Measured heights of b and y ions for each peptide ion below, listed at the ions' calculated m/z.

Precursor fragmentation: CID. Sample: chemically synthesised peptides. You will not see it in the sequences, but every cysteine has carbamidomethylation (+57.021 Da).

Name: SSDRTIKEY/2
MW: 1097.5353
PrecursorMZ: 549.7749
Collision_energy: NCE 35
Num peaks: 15
182.081 5 y1+
311.124 4 y2+
394.717 4 b7++
405.229 15 y6++
439.219 14 y3+
446.199 4 b4+
459.238 100 b8++
462.743 2 y7++
506.259 3 y8++
653.350 2 y5+
660.331 33 b6+
788.426 61 b7+
809.452 2 y6+
917.469 3 b8+
924.479 2 y7+

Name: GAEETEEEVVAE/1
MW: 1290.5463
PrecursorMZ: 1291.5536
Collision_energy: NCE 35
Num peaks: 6
617.241 2 b6+
746.284 3 b7+
875.326 10 b8+
974.395 53 b9+
1073.463 100 b10+
1144.500 68 b11+

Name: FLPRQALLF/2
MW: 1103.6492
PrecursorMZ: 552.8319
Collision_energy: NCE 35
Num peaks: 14
166.086 6 y1+
261.160 15 b2+
279.170 20 y2+
392.254 2 y3+
413.750 25 b7++
422.756 57 y7++
470.292 100 b8++
479.298 2 y8++
514.314 2 b4+
642.372 2 b5+
713.409 7 b6+
826.493 41 b7+
844.504 49 y7+
939.577 20 b8+

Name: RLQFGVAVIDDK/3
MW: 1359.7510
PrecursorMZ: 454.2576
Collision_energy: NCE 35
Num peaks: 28
199.629 1 b3++
245.629 2 y4++
262.140 9 y2+
273.163 2 b4++
295.163 22 y5++
301.674 13 b5++
330.682 43 y6++
351.208 45 b6++
377.167 20 y3+
380.216 9 y7++
386.727 83 b7++
398.251 6 b3+
408.727 6 y8++
436.261 100 b8++
482.261 3 y9++
490.251 86 y4+
492.803 20 b9++
545.319 5 b4+
546.290 1 y10++
550.317 11 b10++
589.319 55 y5+
602.341 29 b5+
607.830 2 b11++
660.356 49 y6+
701.409 42 b6+
759.425 4 y7+
772.446 25 b7+
871.515 4 b8+

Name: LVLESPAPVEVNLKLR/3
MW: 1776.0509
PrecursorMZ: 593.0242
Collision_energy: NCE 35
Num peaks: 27
213.160 14 b2+
288.203 4 y2+
322.216 2 y5++
326.244 5 b3+
371.750 2 y6++
436.272 2 y7++
455.286 5 b4+
485.806 2 y8++
534.332 9 y9++
542.318 6 b5+
569.851 2 y10++
618.377 22 y11++
639.371 4 b6+
643.425 14 y5+
661.893 32 y12++
710.408 5 b7+
726.414 18 y13++
742.493 3 y6+
745.435 2 b14++
782.956 100 y14++
801.977 1 b15++
832.491 5 y15++
871.536 3 y7+
906.529 1 b9+
1035.572 4 b10+
1067.657 2 y9+
1134.641 2 b11+

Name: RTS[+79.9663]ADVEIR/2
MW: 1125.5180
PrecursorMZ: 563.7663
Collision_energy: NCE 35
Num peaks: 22
175.119 12 y1+
258.156 14 b2+
258.661 3 y4++
288.203 100 y2+
306.113 1 b5++
351.693 1 y6++
417.246 10 y3+
420.168 2 b7++
425.154 4 b3+
435.192 3 y7++
476.710 6 b8++
485.716 7 y8++
496.192 1 b4+
516.314 90 y4+
611.219 28 b5+
631.341 5 y5+
702.378 28 y6+
710.287 12 b6+
839.329 54 b7+
869.376 15 y7+
952.414 9 b8+
970.424 1 y8+

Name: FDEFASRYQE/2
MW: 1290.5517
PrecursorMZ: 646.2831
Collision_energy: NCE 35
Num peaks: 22
263.103 26 b2+
276.119 9 y2+
341.661 3 y5++
377.180 2 y6++
392.145 32 b3+
427.196 2 b7++
439.182 20 y3+
450.714 2 y7++
508.727 12 b8++
515.235 10 y8++
539.214 28 b4+
572.749 100 y9++
595.283 24 y4+
610.251 35 b5+
682.315 83 y5+
697.283 8 b6+
753.353 77 y6+
853.384 59 b7+
900.421 44 y7+
1016.447 51 b8+
1029.464 22 y8+
1144.491 29 y9+

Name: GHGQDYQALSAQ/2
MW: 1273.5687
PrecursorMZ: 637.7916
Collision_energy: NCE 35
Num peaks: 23
195.088 2 b2+
218.114 13 y2+
305.146 23 y3+
329.633 1 b6++
380.168 2 b4+
393.662 2 b7++
418.230 14 y4+
429.180 2 b8++
485.723 7 b9++
489.267 15 y5+
495.195 5 b5+
529.239 16 b10++
564.757 22 b11++
609.281 10 y11++
617.325 12 y6+
658.258 13 b6+
780.389 7 y7+
786.317 28 b7+
857.354 24 b8+
895.416 1 y8+
970.438 100 b9+
1057.470 30 b10+
1128.507 48 b11+

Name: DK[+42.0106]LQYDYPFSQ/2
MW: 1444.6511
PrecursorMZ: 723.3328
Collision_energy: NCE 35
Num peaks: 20
234.108 1 y2+
286.140 5 b2+
399.224 12 b3+
478.230 64 y4+
484.722 2 b7++
527.282 20 b4+
533.248 2 b8++
606.782 11 b9++
641.293 39 y5+
650.298 6 b10++
665.819 3 y10++
690.346 29 b5+
756.320 24 y6+
805.373 35 b6+
919.383 24 y7+
968.436 100 b7+
1047.442 6 y8+
1065.489 1 b8+
1212.557 13 b9+
1299.589 6 b10+

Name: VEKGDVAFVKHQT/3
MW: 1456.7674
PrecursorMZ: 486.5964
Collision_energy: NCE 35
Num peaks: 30
229.118 12 b2+
248.124 3 y2+
306.677 10 y5++
314.669 2 b6++
350.187 3 b7++
357.213 2 b3+
380.211 12 y6++
385.183 7 y3+
414.235 5 b4+
415.730 7 y7++
423.721 6 b8++
465.264 48 y8++
473.256 16 b9++
513.278 13 y4+
522.777 5 y9++
529.262 10 b5+
537.303 3 b10++
551.288 21 y10++
605.833 20 b11++
612.346 14 y5+
615.336 100 y11++
628.330 6 b6+
669.862 12 b12++
679.857 17 y12++
699.367 12 b7+
759.415 10 y6+
830.452 2 y7+
846.436 8 b8+
945.504 3 b9+
1073.599 1 b10+

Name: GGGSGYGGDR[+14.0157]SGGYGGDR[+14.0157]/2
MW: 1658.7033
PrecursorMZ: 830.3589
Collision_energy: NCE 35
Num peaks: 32
316.125 2 b5+
418.204 6 y4+
439.691 1 b10++
476.733 85 y9++
479.188 2 b6+
534.247 2 y10++
562.758 3 y11++
581.268 5 y5+
591.268 5 y12++
621.760 2 b14++
638.289 8 y6+
650.271 1 b15++
672.800 4 y13++
678.782 2 b16++
695.311 18 y7+
701.311 7 y14++
708.258 12 b9+
736.295 10 b17++
744.827 5 y15++
773.337 18 y16++
782.343 46 y8+
801.848 38 y17++
878.375 11 b10+
952.460 9 y9+
965.407 4 b11+
1022.429 6 b12+
1079.450 6 b13+
1242.513 10 b14+
1299.535 5 b15+
1356.556 4 b16+
1471.583 100 b17+
1488.646 6 y15+

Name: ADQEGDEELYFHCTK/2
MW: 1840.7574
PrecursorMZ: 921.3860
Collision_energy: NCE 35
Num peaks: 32
315.130 4 b3+
408.191 25 y3+
444.173 8 b4+
484.737 4 y7++
501.194 3 b5+
545.250 49 y4+
613.779 4 y9++
616.221 9 b6+
671.293 9 y10++
692.318 82 y5+
699.803 23 y11++
717.794 1 b12++
745.263 8 b7+
764.325 21 y12++
797.809 3 b13++
828.354 66 y13++
848.333 3 b14++
855.382 100 y6+
874.306 13 b8+
885.867 16 y14++
968.466 51 y7+
987.390 17 b9+
1097.508 38 y8+
1150.453 21 b10+
1226.551 44 y9+
1297.522 17 b11+
1341.578 14 y10+
1398.599 52 y11+
1434.581 26 b12+
1527.642 12 y12+
1594.611 8 b13+
1695.659 5 b14+